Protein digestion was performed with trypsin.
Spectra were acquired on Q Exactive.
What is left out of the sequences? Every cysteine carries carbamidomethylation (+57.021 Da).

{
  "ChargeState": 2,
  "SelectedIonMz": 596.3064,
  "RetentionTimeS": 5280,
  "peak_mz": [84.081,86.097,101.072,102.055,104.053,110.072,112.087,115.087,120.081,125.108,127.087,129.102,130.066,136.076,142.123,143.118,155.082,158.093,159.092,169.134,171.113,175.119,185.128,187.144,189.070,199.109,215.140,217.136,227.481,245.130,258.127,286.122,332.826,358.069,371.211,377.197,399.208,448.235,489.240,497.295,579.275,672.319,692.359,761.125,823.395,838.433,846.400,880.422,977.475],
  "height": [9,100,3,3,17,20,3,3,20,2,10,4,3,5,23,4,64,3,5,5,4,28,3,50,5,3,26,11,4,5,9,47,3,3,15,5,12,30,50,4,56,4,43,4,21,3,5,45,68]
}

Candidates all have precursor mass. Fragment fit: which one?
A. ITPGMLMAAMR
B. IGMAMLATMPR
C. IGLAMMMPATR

Candidate A. Number of matched b and y ions: 10 for A, 2 for B and 2 for C.

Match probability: 99%
What each peak is:
86.097 → immonium L/I
104.053 → immonium M
112.087 → immonium R-NH3
127.087 → PG-CO internal
155.082 → PG internal
158.093 → y1-NH3+
171.113 → TP-CO internal
175.119 → y1+
187.144 → a2+
189.070 → GM internal
199.109 → TP internal
215.140 → b2+
217.136 → ML-CO internal
245.130 → ML internal
286.122 → PGM internal
377.197 → y3+
399.208 → PGML internal
448.235 → y4+
489.240 → y9++
579.275 → y5+
692.359 → y6+
823.395 → y7+
880.422 → y8+
977.475 → y9+